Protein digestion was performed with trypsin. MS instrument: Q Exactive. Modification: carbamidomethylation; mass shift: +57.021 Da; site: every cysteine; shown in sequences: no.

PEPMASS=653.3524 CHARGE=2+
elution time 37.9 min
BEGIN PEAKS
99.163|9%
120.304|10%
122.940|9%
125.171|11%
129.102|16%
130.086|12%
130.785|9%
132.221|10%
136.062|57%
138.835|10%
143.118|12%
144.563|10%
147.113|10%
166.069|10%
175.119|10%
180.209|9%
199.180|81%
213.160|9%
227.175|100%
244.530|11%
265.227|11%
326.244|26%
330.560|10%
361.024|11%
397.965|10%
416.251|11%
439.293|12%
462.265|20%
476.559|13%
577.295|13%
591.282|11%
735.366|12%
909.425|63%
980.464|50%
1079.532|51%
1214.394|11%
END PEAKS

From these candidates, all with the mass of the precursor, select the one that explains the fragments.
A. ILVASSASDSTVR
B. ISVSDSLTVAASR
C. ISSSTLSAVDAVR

A. The b and y ions that match come to 9 for A, 1 for B and 1 for C.

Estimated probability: 0.99
Explained peaks:
- 175.119: y1
- 199.180: a2
- 213.160: int LV
- 227.175: b2
- 326.244: b3
- 462.265: y4
- 577.295: y5
- 735.366: y7
- 909.425: y9
- 980.464: y10
- 1079.532: y11